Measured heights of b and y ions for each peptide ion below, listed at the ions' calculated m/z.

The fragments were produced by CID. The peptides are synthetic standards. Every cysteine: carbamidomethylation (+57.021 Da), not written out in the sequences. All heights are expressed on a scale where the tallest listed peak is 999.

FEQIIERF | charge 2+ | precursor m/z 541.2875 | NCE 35
166.086; 61 y1 | 277.118; 452 b2 | 282.661; 60 y4²⁺ | 322.187; 279 y2 | 339.203; 4 y5²⁺ | 403.232; 265 y6²⁺ | 405.177; 544 b3 | 451.230; 665 y3 |
458.748; 779 b7²⁺ | 467.753; 66 y7²⁺ | 518.261; 602 b4 | 564.314; 999 y4 | 631.345; 289 b5 | 677.398; 681 y5 | 760.388; 137 b6 | 805.457; 853 y6 |
916.489; 186 b7 | 934.499; 32 y7

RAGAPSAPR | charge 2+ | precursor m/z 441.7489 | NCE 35
175.119; 315 y1 | 227.132; 27 b5²⁺ | 228.146; 59 b2 | 264.150; 54 y5²⁺ | 272.172; 156 y2 | 285.167; 61 b3 | 306.167; 35 b7²⁺ | 343.209; 138 y3 |
354.693; 75 b8²⁺ | 356.204; 122 b4 | 363.698; 463 y8²⁺ | 430.241; 999 y4 | 453.257; 37 b5 | 527.294; 426 y5 | 540.289; 445 b6 | 598.331; 112 y6 |
611.326; 425 b7 | 655.352; 118 y7 | 708.379; 87 b8 | 726.389; 268 y8

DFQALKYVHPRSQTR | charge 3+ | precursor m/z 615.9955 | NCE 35
175.119; 10 y1 | 246.132; 5 y4²⁺ | 263.103; 40 b2 | 276.167; 28 y2 | 324.183; 5 y5²⁺ | 352.192; 8 b6²⁺ | 372.709; 89 y6²⁺ | 391.161; 88 b3 |
404.225; 7 y3 | 441.239; 86 y7²⁺ | 462.198; 143 b4 | 483.258; 12 b8²⁺ | 490.773; 119 y8²⁺ | 491.257; 119 y4 | 551.788; 35 b9²⁺ | 572.305; 490 y9²⁺ |
575.282; 59 b5 | 600.314; 41 b10²⁺ | 636.352; 381 y10²⁺ | 647.358; 6 y5 | 678.365; 21 b11²⁺ | 692.894; 369 y11²⁺ | 703.377; 123 b6 | 728.413; 999 y12²⁺ |
744.411; 21 y6 | 785.910; 20 b13²⁺ | 792.442; 194 y13²⁺ | 836.434; 44 b14²⁺ | 866.441; 17 b7 | 881.470; 5 y7 | 965.509; 21 b8 | 980.538; 2 y8 |
1102.568; 15 b9 | 1143.602; 1 y9 | 1199.621; 1 b10 | 1271.697; 1 y10 | 1455.818; 1 y12

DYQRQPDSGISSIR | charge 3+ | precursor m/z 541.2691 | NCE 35
175.119; 26 y1 | 188.121; 11 y3²⁺ | 231.637; 6 y4²⁺ | 279.098; 143 b2 | 282.132; 7 b4²⁺ | 288.179; 65 y5²⁺ | 288.203; 65 y2 | 316.690; 10 y6²⁺ |
346.162; 128 b5²⁺ | 360.206; 43 y7²⁺ | 375.235; 124 y3 | 394.688; 39 b6²⁺ | 407.156; 58 b3 | 452.201; 153 b7²⁺ | 462.267; 999 y4 | 466.246; 372 y9²⁺ |
495.717; 337 b8²⁺ | 524.228; 205 b9²⁺ | 530.275; 61 y10²⁺ | 563.257; 197 b4 | 575.351; 148 y5 | 580.770; 364 b10²⁺ | 608.326; 280 y11²⁺ | 624.286; 123 b11²⁺ |
632.373; 260 y6 | 667.802; 26 b12²⁺ | 672.355; 569 y12²⁺ | 691.316; 415 b5 | 719.405; 269 y7 | 724.344; 18 b13²⁺ | 753.887; 4 y13²⁺ | 788.369; 6 b6 |
834.432; 31 y8 | 903.396; 34 b7 | 931.484; 78 y9 | 990.428; 9 b8 | 1047.449; 68 b9 | 1059.543; 1 y10 | 1160.533; 2 b10

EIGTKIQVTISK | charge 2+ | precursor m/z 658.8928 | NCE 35
234.145; 307 y2 | 243.134; 31 b2 | 300.155; 25 b3 | 321.695; 6 b6²⁺ | 338.205; 21 y6²⁺ | 347.229; 160 y3 | 401.203; 45 b4 | 435.258; 21 b8²⁺ |
448.277; 340 y4 | 458.795; 138 y8²⁺ | 485.782; 19 b9²⁺ | 509.319; 105 y9²⁺ | 529.298; 133 b5 | 537.830; 955 y10²⁺ | 542.324; 13 b10²⁺ | 547.345; 192 y5 |
585.840; 108 b11²⁺ | 594.372; 999 y11²⁺ | 642.382; 171 b6 | 675.404; 346 y6 | 770.441; 93 b7 | 788.488; 791 y7 | 869.509; 131 b8 | 916.583; 332 y8 |
970.557; 106 b9 | 1017.630; 67 y9 | 1074.652; 374 y10 | 1083.641; 197 b10 | 1170.673; 115 b11 | 1187.736; 5 y11

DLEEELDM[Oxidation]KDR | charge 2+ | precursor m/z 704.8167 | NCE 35
229.118; 96 b2 | 290.146; 134 y2 | 358.161; 123 b3 | 397.197; 8 y6²⁺ | 418.241; 106 y3 | 461.719; 55 y7²⁺ | 487.203; 190 b4 | 526.240; 180 y8²⁺ |
565.276; 826 y4 | 590.761; 447 y9²⁺ | 616.246; 480 b5 | 647.303; 999 y10²⁺ | 680.303; 446 y5 | 729.330; 227 b6 | 793.387; 466 y6 | 844.357; 214 b7 |
922.430; 476 y7 | 991.392; 60 b8 | 1051.472; 317 y8 | 1119.487; 47 b9 | 1180.515; 158 y9 | 1234.514; 270 b10

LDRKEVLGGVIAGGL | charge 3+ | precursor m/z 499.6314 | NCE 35
189.123; 53 y2 | 229.118; 7 b2 | 246.145; 61 y3 | 257.161; 1 b4²⁺ | 317.182; 74 y4 | 371.216; 8 b6²⁺ | 385.219; 6 b3 | 427.758; 17 b7²⁺ |
430.266; 24 y5 | 456.269; 170 b8²⁺ | 513.314; 2 b4 | 529.334; 2 y6 | 534.314; 63 b10²⁺ | 556.837; 2 y12²⁺ | 586.356; 20 y7 | 590.856; 201 b11²⁺ |
626.375; 364 b12²⁺ | 634.888; 205 y13²⁺ | 643.377; 20 y8 | 654.885; 472 b13²⁺ | 683.396; 999 b14²⁺ | 692.401; 66 y14²⁺ | 741.425; 1 b6 | 756.461; 3 y9 |
854.509; 2 b7 | 855.530; 2 y10 | 911.531; 1 b8 | 968.552; 2 b9 | 1067.621; 1 b10